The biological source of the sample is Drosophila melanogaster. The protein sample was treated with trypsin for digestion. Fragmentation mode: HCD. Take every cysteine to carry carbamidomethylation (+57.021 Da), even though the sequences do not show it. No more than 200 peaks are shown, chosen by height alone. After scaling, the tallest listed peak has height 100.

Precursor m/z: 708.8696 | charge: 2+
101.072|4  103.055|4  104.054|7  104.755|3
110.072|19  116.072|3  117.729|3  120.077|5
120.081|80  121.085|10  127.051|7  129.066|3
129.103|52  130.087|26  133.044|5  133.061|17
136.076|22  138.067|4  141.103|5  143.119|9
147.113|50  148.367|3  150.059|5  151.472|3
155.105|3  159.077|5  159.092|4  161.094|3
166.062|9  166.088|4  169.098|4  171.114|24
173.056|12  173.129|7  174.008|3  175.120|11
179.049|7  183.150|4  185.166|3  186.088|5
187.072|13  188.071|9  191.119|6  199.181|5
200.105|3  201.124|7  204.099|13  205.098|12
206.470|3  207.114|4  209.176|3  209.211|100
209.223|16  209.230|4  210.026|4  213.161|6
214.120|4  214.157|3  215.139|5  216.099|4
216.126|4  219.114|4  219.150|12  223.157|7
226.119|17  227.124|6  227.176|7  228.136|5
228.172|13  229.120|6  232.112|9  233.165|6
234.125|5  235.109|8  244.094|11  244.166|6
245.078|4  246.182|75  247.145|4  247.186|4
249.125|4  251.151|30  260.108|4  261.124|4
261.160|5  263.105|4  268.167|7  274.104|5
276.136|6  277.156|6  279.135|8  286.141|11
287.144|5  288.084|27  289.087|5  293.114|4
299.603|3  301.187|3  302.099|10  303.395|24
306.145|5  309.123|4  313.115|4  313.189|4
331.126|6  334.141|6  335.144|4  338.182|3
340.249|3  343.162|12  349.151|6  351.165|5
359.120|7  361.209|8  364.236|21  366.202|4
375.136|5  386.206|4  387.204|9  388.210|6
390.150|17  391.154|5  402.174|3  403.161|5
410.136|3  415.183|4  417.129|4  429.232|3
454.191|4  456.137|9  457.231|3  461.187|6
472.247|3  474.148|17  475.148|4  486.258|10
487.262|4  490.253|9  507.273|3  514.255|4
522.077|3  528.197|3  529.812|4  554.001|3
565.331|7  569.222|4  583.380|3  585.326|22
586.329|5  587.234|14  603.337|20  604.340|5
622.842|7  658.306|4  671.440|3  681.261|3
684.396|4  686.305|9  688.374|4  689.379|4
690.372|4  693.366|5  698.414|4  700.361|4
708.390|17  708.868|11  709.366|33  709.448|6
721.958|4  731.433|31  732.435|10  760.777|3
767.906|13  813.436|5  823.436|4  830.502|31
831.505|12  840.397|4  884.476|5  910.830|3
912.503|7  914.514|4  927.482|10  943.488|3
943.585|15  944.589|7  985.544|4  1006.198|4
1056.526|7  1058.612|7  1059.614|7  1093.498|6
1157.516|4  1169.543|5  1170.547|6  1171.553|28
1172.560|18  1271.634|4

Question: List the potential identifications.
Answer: GDDADLVKLEDVK 99%

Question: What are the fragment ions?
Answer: 246.182 y2, 129.103 y1-H2O, 147.113 y1, 830.502 y7, 731.433 y6, 1171.553 b11, 288.084 b3, 130.087 y1-NH3, 585.326 y5-H2O, 603.337 y5, 1172.560 b11 13C, 474.148 b5, 943.585 y8, 587.234 b6, 228.172 y2-H2O, 173.056 b2, 831.505 y7 13C, 708.868 p^2+, 486.258 int(KLED), 927.482 b9, 732.435 y6 13C, 302.099 int(DDA), 490.253 y4, 456.137 b5-H2O, 686.305 b7, 361.209 y3, 359.120 b4, 1058.612 y9, 1056.526 b10, 622.842 y11^2+, 565.331 y10^2+, 1059.614 y9 13C, 944.589 y8 13C, 331.126 a4, 586.329 y5-H2O 13C, 604.340 y5 13C, 289.087 b3 13C, 247.186 y2 13C, 417.129 int(DDAD), 487.262 int(KLED) 13C, 415.183 int(DADL), 529.812 y9^2+, 658.306 a7, 569.222 b6-H2O, 475.148 b5 13C, 457.231 int(LEDV), 472.247 y4-H2O

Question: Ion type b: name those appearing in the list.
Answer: b2, b3, b4, b5, b6, b7, b9, b10 and b11.